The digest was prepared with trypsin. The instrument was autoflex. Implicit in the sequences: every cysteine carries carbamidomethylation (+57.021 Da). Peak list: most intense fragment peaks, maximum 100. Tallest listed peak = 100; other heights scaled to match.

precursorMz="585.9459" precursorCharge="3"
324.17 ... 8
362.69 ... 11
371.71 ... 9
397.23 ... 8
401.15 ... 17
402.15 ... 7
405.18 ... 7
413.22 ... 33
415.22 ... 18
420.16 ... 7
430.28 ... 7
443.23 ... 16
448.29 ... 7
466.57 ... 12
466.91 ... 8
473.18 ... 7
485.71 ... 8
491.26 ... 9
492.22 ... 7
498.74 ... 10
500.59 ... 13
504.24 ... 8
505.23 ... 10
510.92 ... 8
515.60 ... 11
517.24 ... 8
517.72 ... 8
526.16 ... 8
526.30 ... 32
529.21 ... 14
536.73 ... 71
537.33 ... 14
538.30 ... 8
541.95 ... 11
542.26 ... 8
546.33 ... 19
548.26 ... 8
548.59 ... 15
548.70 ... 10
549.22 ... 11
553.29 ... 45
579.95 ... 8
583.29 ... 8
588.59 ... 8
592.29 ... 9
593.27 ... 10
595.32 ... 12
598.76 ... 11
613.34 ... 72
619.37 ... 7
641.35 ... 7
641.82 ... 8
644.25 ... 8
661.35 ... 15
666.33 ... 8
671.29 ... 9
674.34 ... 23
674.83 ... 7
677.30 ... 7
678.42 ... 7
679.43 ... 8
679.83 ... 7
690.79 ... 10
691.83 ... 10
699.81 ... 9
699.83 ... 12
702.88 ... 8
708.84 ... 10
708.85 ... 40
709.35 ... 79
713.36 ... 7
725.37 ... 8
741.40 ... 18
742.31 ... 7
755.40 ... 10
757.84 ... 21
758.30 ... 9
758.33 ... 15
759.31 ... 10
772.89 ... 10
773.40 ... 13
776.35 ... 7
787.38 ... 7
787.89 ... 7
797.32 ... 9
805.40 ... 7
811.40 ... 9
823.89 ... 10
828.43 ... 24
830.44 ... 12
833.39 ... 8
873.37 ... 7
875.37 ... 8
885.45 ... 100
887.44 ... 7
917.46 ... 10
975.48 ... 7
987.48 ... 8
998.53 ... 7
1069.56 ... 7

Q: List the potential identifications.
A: IKS[Phospho]FDSLGSQSLHTR
Match confidence: probable
Alternatives: IKSFDS[Phospho]LGSQSLHTR (unlikely)

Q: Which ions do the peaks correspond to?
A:
- 885.45: y8
- 613.34: y5
- 553.29: precursor-H3PO4³⁺
- 708.85: y13-H3PO4²⁺
- 413.22: y3
- 526.30: y4
- 828.43: y7
- 674.34: y12²⁺
- 757.84: y13²⁺
- 741.40: y6
- 443.23: y8²⁺
- 773.40: y14-H3PO4²⁺ iso1
- 595.32: y5-H2O
- 830.44: b8-H3PO4
- 362.69: y6-NH3²⁺
- 772.89: y14-H3PO4²⁺
- 917.46: b9-H3PO4
- 758.30: b6
- 491.26: y9-NH3²⁺
- 592.29: y11-NH3²⁺
- 811.40: y7-NH3
- 579.95: precursor-H2O³⁺
- 548.26: y14³⁺
- 998.53: y9